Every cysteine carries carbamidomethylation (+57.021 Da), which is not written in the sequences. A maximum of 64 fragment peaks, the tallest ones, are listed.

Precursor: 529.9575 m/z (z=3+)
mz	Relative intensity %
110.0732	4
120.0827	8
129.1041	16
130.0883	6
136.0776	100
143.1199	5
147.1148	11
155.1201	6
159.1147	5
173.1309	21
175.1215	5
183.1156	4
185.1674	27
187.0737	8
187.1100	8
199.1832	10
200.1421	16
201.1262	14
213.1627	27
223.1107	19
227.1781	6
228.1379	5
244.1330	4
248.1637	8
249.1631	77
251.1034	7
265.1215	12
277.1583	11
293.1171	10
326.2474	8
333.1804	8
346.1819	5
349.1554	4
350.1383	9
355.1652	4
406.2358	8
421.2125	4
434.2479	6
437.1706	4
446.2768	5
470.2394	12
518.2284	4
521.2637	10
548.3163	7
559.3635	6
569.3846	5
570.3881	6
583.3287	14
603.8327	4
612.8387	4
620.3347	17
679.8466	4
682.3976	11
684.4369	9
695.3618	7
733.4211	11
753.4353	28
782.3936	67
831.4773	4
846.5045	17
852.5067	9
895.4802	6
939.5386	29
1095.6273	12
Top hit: LSYEGVSVAVLHGEK (high)
Modifications: none
Molecular formula: C71H114N18O23
Calculated mass: 1586.8304 Da
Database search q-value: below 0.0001
Neutral mass: 1586.851 Da
Stretches of unproven order: L1-S2, G5-V6, G13-E14
Assignments: imm(Y) 136.08, y9 939.54, y7 753.44, a2 173.13, y1-H2O 129.10, b2 201.13, y5 583.33, y4 470.24, y11 1095.63, y6 682.40, y1 147.11, y8 852.51, YEG internal 350.14, y3 333.18, y11++ 548.32, y1-NH3 130.09, b3-H2O 346.18, b2-H2O 183.12, imm(H) 110.07, GVS internal 244.13, y12++ 612.84, SYEG internal 437.17, y12-H2O++ 603.83

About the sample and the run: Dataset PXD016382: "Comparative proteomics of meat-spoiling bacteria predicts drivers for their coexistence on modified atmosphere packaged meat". Recorded for this sample: material: bacterial cells; medium: meat simulation medium; time: exponential growth phase. Digestion protease: trypsin. Peptides were fragmented with HCD and the spectra were recorded on Q Exactive HF-X.